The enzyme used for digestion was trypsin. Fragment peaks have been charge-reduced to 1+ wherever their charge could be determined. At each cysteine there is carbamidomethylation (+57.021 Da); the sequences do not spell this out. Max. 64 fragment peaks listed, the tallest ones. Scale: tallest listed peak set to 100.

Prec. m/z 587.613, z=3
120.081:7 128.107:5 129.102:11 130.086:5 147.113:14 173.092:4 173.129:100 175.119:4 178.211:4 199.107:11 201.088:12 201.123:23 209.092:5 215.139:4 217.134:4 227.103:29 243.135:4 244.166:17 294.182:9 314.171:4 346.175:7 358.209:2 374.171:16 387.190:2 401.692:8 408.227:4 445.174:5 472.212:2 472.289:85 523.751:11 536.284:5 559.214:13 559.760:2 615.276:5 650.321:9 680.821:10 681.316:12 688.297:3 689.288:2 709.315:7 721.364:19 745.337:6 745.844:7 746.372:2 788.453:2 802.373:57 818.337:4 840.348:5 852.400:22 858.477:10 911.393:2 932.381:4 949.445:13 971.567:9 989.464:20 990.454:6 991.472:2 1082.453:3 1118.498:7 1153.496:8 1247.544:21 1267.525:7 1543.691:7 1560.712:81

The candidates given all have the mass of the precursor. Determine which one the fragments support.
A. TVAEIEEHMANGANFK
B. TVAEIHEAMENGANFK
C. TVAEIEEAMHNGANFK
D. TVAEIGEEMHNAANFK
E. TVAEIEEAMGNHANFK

A = TVAEIEEHMANGANFK. Ion matches (b and y): 15 for A, 10 for B, 13 for C, 8 for D and 11 for E.

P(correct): 0.99
Interpreted peaks:
immonium F	120.08
y1-18	129.10
y1-17	130.09
y1	147.11
internal AE-28	173.09
a2	173.13
internal AE	201.09
b2	201.12
internal EI-28	215.14
internal EI	243.14
a3	244.17
y2	294.18
internal AEI	314.17
y3	408.23
y5	536.28
y10^2	559.76
y11-18^2	615.28
y6	650.32
y12^2	680.82
y7	721.36
y13^2	745.34
y13^2+i	745.84
y8	852.40
y9	989.46
y10	1118.50
y11	1247.54
y14-17	1543.69
y14	1560.71